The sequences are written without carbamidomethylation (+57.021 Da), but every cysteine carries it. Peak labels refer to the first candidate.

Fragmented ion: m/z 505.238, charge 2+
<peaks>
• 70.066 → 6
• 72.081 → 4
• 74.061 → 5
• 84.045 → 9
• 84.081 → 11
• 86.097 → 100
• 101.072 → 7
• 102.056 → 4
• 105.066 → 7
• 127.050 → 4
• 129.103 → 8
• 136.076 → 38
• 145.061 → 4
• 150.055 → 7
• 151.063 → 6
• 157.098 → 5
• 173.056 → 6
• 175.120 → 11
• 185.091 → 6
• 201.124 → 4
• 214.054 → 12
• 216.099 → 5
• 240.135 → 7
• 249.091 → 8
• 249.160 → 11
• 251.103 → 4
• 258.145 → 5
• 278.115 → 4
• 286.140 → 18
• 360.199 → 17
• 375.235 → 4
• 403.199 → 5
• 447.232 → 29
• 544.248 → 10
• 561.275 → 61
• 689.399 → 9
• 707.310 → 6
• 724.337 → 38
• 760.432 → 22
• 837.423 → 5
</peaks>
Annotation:
immonium L/I	86.097
y6	561.275
immonium Y	136.076
y7	724.337
y5	447.232
b3	286.140
y4	360.199
y1	175.120
y6-NH3	544.248
b2	173.056
SGA internal	216.099
a3	258.145
y8	837.423
YN internal	278.115
a2	145.061
First choice: GDLYNSGAGR [high]
Mods: none
Elemental formula: C41H64N14O16
Calculated monoisotopic mass: 1008.4625 Da
Bonds covered: 6 of 9
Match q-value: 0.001
Observed mass: 1008.461 Da

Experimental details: The protein sample was treated with trypsin for digestion. MS/MS on Q Exactive HF, fragmentation by HCD.